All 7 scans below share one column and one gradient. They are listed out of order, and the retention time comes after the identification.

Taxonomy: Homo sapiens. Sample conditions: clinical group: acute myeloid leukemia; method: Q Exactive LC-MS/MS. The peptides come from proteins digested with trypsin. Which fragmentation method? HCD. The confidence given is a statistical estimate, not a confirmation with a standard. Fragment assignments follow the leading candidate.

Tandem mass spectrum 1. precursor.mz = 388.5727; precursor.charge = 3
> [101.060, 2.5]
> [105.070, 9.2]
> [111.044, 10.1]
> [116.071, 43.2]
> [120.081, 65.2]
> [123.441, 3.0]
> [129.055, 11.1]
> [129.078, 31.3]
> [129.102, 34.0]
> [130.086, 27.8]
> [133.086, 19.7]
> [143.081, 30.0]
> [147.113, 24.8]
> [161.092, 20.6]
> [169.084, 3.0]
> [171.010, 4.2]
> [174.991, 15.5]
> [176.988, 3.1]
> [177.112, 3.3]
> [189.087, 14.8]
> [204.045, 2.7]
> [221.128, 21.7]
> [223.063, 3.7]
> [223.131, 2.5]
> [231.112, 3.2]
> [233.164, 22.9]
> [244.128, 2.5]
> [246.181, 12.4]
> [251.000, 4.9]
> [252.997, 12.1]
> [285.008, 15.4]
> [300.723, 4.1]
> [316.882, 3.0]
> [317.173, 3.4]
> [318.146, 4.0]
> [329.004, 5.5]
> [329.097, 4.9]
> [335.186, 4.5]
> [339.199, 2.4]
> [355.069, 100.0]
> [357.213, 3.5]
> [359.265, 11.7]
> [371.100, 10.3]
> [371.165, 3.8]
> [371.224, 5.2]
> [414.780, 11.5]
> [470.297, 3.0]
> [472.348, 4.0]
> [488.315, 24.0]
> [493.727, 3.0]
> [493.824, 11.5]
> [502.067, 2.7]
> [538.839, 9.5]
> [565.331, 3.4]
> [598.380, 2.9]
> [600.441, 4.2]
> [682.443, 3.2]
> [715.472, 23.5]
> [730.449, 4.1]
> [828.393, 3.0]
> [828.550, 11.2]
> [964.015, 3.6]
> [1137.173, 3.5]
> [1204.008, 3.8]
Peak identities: 147.113 y1 +K | 246.181 y2 +V | 359.265 y3 +L | 472.348 y4 +I | 600.441 y5 +K | 300.723 y5^2 | 715.472 y6 +D | 828.550 y7 +L | 414.780 y7^2 | 488.315 y8^2 +F | 538.839 y9^2 +T | 189.087 b2 +ST | 129.102 y1-H2O | 130.086 y1-NH3 | 318.146 b3-H2O | 161.092 a2 | 357.213 int. LDK | 470.297 int. LDKI | 120.081 imm(F)
Sequence: STFLDKILVK
Estimated confidence: 99%
Not ruled out: nothing close
Elution time: 73.4 minutes

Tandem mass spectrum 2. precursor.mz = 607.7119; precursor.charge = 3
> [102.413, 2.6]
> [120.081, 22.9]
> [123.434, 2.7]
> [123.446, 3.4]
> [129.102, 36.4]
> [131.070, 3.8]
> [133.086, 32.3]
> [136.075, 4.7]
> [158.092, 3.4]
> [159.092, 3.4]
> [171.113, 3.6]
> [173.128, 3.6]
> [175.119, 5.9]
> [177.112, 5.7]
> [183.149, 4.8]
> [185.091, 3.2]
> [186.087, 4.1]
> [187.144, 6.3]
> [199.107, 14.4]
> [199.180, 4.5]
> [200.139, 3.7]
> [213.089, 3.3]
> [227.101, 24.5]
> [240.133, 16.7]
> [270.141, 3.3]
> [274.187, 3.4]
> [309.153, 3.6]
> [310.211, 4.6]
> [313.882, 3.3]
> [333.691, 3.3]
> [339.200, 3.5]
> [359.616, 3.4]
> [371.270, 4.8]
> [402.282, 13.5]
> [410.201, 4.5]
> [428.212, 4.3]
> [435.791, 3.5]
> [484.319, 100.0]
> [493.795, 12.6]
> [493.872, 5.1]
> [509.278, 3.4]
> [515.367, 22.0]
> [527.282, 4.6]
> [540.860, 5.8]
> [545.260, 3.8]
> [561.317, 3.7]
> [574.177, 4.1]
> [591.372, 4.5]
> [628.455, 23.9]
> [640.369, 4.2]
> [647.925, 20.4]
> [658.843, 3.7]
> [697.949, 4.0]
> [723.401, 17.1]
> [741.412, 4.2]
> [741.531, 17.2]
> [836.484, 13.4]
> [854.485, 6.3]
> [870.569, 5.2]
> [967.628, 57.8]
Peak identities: 175.119 y1 +R | 274.187 y2 +V | 402.282 y3 +K | 515.367 y4 +I | 628.455 y5 +I | 741.531 y6 +I | 371.270 y6^2 | 870.569 y7 +E | 435.791 y7^2 | 967.628 y8 +P | 484.319 y8^2 | 540.860 y9^2 +I | 647.925 y11^2 +LT | 240.133 b2 +[Gln->pyro-Glu]-QK | 428.212 b4 +ST | 527.282 b5 +V | 640.369 b6 +L | 741.412 b7 +T | 854.485 b8 +I | 158.092 y1-NH3 | 309.153 b3-H2O | 410.201 b4-H2O | 509.278 b5-H2O | 723.401 b7-H2O | 836.484 b8-H2O | 199.107 int. PE-CO | 227.101 int. PE
Sequence: [Gln->pyro-Glu]-QKSTVLTIPEIIIKVR
Estimated confidence: 99%
Not ruled out: nothing close
Elution time: 85.2 minutes

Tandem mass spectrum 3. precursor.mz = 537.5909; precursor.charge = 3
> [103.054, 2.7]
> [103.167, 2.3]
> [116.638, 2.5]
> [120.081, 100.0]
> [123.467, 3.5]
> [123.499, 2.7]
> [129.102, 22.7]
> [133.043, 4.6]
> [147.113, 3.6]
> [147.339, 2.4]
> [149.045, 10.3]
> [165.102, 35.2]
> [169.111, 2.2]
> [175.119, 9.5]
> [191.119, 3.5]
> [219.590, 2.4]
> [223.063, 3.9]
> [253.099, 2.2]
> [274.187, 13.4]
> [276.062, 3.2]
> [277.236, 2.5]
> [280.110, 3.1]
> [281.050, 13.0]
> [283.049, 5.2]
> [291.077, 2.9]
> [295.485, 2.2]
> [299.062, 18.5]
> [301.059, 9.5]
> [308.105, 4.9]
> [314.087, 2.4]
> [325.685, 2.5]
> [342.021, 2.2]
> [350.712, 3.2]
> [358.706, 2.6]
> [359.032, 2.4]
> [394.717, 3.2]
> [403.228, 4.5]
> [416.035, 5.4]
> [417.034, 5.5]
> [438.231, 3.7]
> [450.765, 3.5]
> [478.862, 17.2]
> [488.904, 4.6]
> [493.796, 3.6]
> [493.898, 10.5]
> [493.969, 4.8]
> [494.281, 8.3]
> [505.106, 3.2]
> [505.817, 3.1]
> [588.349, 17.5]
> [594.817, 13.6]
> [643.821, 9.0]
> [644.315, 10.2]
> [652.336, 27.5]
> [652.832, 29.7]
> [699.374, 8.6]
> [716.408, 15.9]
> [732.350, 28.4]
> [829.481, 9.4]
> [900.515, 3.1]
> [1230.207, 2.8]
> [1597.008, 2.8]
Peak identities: 175.119 y1 +R | 274.187 y2 +V | 403.228 y3 +E | 588.349 y5 +GK | 716.408 y6 +Q | 358.706 y6^2 | 829.481 y7 +I | 900.515 y8 +A | 450.765 y8^2 | 494.281 y9^2 +S | 594.817 y11^2 +NS | 652.336 y12^2 +D | 732.350 y13^2 +C[Carbamidomethyl] | 308.105 b2 +FC[Carbamidomethyl] | 699.374 y6-NH3 | 643.821 y12-NH3^2 | 280.110 a2 | 276.062 int. C[Carbamidomethyl]D | 120.081 imm(F) | 133.043 imm(C(cam)) | 652.832 y12^2 13C
Sequence: FC[Carbamidomethyl]DNSSAIQGKEVR
Estimated confidence: 99%
Not ruled out: nothing close
Elution time: 35.6 minutes

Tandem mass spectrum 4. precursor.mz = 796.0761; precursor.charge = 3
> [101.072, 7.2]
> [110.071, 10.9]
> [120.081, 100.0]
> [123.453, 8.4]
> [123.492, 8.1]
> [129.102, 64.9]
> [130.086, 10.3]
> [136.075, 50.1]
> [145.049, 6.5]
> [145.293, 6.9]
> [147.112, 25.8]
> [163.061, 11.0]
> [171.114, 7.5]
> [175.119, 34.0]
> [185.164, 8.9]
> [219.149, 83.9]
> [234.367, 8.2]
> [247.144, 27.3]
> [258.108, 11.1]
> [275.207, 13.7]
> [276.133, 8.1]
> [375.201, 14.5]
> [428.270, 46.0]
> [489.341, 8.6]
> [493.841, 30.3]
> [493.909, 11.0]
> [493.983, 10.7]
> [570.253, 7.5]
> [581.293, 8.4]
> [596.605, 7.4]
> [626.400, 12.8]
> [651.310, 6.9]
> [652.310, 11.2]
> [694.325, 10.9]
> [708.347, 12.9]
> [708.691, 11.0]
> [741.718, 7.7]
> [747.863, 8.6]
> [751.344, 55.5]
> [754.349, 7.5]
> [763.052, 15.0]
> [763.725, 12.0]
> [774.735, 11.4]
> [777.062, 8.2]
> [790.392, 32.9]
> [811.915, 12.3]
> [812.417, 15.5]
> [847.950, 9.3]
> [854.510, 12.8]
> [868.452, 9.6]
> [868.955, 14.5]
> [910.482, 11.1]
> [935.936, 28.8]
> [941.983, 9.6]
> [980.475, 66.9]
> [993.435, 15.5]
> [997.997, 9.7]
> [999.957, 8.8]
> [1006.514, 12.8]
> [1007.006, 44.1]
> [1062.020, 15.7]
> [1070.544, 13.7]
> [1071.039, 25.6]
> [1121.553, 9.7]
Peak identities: 147.112 y1 +K | 275.207 y2 +K | 489.341 y4 +TI | 626.400 y5 +H | 854.510 y7 +VE | 747.863 y12^2 | 811.915 y13^2 +K | 868.452 y14^2 +I | 941.983 y15^2 +F | 1006.514 y16^2 +E | 1070.544 y17^2 +Q | 763.052 y18^3 +F | 247.144 b2 +VF | 375.201 b3 +Q | 651.310 b5 +EF | 999.957 b16^2 | 129.102 y1-H2O | 130.086 y1-NH3 | 997.997 y16-NH3^2 | 1062.020 y17-NH3^2 | 219.149 a2 | 774.735 p-CH4SO^3 | 790.392 p-NH3^3 | 258.108 int. QE | 276.133 int. FQ | 101.072 imm(Q) | 110.071 imm(H) | 120.081 imm(F) | 136.075 imm(Y) | 812.417 y13^2 13C | 868.955 y14^2 13C | 1071.039 y17^2 13C
Sequence: VFQEFIKM[Oxidation]TNYDVEHTIKK
Estimated confidence: 99%
Not ruled out: nothing close
Elution time: 68.4 minutes

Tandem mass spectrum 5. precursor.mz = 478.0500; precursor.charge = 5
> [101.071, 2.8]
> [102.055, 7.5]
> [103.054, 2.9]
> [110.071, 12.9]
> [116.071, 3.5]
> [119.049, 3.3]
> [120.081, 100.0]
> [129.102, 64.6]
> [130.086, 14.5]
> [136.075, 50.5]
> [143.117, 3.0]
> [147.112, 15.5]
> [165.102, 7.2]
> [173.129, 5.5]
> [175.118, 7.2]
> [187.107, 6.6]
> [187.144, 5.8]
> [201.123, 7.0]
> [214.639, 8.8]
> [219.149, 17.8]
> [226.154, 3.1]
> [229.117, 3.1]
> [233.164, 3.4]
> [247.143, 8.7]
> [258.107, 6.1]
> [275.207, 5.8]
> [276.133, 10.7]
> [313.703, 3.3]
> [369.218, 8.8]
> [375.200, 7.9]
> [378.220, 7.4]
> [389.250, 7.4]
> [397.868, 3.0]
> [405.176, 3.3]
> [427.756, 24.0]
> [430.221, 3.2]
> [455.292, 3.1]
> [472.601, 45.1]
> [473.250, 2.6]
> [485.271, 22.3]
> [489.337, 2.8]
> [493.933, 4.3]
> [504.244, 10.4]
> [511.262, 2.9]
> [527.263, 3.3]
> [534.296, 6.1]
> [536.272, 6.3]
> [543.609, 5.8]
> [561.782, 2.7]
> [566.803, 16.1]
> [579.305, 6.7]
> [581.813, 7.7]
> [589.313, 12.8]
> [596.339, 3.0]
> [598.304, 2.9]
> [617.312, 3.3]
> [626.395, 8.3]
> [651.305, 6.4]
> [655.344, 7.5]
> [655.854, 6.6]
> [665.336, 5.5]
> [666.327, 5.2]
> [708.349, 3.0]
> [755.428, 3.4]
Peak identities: 147.112 y1 +K | 275.207 y2 +K | 489.337 y4 +TI | 626.395 y5 +H | 313.703 y5^2 | 755.428 y6 +E | 378.220 y6^2 | 427.756 y7^2 +V | 485.271 y8^2 +D | 566.803 y9^2 +Y | 579.305 y14^3 | 247.143 b2 +VF | 375.200 b3 +Q | 504.244 b4 +E | 651.305 b5 +F | 129.102 y1-H2O | 130.086 y1-NH3 | 369.218 y6-H2O^2 | 665.336 y11-H2O^2 | 511.262 b8-H2O^2 | 561.782 b9-H2O^2 | 219.149 a2 | 201.123 int. VE-CO | 229.117 int. VE | 258.107 int. QE | 276.133 int. FQ | 389.250 int. FIK | 405.176 int. FQE | 101.071 imm(Q) | 102.055 imm(E) | 110.071 imm(H) | 120.081 imm(F) | 136.075 imm(Y)
Sequence: VFQEFIKM[Oxidation]TNYDVEHTIKK
Estimated confidence: 99%
Not ruled out: nothing close
Elution time: 66.9 minutes

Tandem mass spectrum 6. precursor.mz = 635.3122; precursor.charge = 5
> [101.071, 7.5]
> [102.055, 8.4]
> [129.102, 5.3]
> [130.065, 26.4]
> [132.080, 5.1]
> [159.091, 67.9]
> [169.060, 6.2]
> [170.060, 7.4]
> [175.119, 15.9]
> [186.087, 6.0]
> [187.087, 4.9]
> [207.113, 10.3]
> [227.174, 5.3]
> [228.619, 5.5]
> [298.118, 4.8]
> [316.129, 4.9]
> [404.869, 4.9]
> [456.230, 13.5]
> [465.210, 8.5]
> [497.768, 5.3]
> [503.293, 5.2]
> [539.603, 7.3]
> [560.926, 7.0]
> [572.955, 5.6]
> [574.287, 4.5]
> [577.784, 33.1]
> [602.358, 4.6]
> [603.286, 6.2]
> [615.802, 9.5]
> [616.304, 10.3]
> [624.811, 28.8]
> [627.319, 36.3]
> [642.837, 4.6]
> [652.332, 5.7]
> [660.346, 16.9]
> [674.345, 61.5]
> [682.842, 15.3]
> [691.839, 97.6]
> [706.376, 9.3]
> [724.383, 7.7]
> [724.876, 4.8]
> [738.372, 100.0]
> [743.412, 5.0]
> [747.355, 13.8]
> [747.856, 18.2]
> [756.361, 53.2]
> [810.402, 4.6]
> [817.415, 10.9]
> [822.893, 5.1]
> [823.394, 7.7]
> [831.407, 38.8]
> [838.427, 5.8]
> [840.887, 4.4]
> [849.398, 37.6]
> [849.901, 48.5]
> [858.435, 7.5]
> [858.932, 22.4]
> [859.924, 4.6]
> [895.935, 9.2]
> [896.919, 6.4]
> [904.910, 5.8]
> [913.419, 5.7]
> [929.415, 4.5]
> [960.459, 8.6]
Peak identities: 175.119 y1 +R | 456.230 y4 +SGH | 228.619 y4^2 | 838.427 y7 +PWV | 497.768 y8^2 +R | 577.784 y9^2 +C[Carbamidomethyl] | 627.319 y10^2 +V | 691.839 y11^2 +E | 756.361 y12^2 +E | 849.398 y13^2 +W | 913.419 y14^2 +Q | 574.287 b9^2 | 624.811 b10^2 +T | 674.345 b11^2 +V | 738.372 b12^2 +Q | 831.407 b13^2 +W | 895.935 b14^2 +E | 960.459 b15^2 +E | 682.842 y11-H2O^2 | 747.355 y12-H2O^2 | 747.856 y12-NH3^2 | 840.887 y13-NH3^2 | 904.910 y14-NH3^2 | 615.802 b10-H2O^2 | 616.304 b10-NH3^2 | 822.893 b13-NH3^2 | 298.118 int. WE-H2O | 316.129 int. WE | 101.071 imm(Q) | 102.055 imm(E) | 159.091 imm(W) | 823.394 b13-NH3^2 13C | 849.901 y13^2 13C
Sequence: M[Oxidation]FREIRPNSTVQWEEVC[Carbamidomethyl]RPWVSGHR
Estimated confidence: 99%
Not ruled out: nothing close
Elution time: 64.2 minutes

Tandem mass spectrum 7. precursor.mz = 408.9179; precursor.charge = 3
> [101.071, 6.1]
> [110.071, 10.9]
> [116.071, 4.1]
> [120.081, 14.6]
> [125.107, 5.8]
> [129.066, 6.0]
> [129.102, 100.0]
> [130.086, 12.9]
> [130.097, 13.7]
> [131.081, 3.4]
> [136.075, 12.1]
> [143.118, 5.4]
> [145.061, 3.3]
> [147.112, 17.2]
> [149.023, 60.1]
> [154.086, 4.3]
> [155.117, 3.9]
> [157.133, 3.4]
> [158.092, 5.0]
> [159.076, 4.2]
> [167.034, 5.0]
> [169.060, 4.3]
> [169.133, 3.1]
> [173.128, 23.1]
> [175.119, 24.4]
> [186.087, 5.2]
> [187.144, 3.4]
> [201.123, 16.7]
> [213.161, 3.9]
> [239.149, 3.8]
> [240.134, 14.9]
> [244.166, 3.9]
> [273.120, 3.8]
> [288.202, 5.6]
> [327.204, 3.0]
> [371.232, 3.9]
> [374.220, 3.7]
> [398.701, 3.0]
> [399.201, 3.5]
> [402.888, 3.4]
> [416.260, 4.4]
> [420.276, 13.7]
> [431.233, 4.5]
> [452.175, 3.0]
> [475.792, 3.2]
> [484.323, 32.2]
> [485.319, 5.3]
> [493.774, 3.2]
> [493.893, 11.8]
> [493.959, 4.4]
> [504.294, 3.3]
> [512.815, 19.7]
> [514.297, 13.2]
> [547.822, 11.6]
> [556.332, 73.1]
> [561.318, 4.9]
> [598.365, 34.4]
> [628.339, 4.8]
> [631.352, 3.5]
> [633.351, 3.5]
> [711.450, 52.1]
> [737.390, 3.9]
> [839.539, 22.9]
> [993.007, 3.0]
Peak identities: 175.119 y1 +R | 288.202 y2 +L | 484.323 y4 +PV | 598.365 y5 +N | 711.450 y6 +I | 839.539 y7 +K | 420.276 y7^2 | 512.815 y9^2 +GQ | 556.332 y10^2 +S | 201.123 b2 +LS | 514.297 b5 +GQK | 158.092 y1-NH3 | 475.792 y8-NH3^2 | 547.822 y10-NH3^2 | 240.134 b3-H2O | 173.128 a2 | 145.061 int. SG | 186.087 int. GQ | 213.161 int. VL | 273.120 int. SGQ | 101.071 imm(Q)
Sequence: LSGQKINPVLR
Estimated confidence: 99%
Not ruled out: nothing close
Elution time: 40.1 minutes